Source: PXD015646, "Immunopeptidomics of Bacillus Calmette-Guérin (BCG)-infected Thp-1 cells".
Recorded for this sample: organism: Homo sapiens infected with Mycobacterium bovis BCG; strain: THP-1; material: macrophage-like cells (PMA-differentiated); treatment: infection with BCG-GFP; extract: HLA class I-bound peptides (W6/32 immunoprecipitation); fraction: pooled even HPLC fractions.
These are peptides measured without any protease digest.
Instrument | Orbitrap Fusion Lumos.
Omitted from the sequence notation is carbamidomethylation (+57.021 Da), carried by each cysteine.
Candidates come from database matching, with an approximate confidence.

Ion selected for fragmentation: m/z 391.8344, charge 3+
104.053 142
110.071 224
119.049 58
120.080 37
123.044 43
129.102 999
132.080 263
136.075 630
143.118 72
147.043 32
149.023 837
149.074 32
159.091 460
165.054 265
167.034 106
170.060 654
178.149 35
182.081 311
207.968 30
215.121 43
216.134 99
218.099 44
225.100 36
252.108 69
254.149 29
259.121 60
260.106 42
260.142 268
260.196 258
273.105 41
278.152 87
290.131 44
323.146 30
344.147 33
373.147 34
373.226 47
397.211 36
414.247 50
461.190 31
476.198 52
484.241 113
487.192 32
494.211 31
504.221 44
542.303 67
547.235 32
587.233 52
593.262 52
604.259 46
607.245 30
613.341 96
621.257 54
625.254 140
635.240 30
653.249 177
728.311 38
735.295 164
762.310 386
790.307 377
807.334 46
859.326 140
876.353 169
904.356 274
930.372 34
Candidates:
1. WMQSHHNAY 0.99
Modifications: none | Elemental formula: C52H68N16O14S | Error: -0.7 ppm | Intensity explained: 32% | Cleavages seen: 6 of 8 | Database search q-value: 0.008 | Protein: Gem-associated protein 8 (GEMIN8, Q9NWZ8) | Measured neutral mass: 1172.481 Da | Order not shown by the fragments: M2-Q3, S4-H5
Fragment ions: y1 (182.081), y4 (504.221), y6 (728.311), y8(2+) (494.211), b6 (807.334), b7(2+) (461.190), y4-NH3 (487.192), b5-NH3 (653.249), b6-NH3 (790.307), b7-NH3 (904.356), a2 (290.131), int HNA (323.146), int SHHN (476.198), immonium M (104.053), immonium H (110.071), immonium Y (136.075), immonium W (159.091)